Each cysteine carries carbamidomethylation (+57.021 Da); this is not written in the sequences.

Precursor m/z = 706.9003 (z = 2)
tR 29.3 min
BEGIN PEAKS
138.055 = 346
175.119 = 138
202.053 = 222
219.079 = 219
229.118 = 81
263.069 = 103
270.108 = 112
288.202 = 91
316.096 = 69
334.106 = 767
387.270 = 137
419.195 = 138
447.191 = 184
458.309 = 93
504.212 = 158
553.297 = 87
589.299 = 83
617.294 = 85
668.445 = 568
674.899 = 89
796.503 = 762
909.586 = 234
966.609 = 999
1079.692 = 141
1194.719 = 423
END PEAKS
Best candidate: AM[Oxidation]DLGIQPLAVIR (tentative, 50%); else AM[Oxidation]DLGIQPLAVLR (tentative, 50%)
Neutral mass: 1411.786 Da
Fragment assignments for the leading candidate:
175.119 → y1
219.079 → b2
229.118 → int DL
263.069 → int M[Oxidation]D
270.108 → b3-64
288.202 → y2
316.096 → b3-18
334.106 → b3
387.270 → y3
419.195 → a4
447.191 → b4
458.309 → y4
504.212 → b5
553.297 → b6-64
589.299 → a6
617.294 → b6
668.445 → y6
674.899 → p-64^2+
796.503 → y7
909.586 → y8
966.609 → y9
1079.692 → y10
1194.719 → y11

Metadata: Sample conditions: material: biological traces on historical clothing; extract: SDS-PAGE single band, trypsin digest. Protease for the digest: trypsin. Instrument = Orbitrap Astral.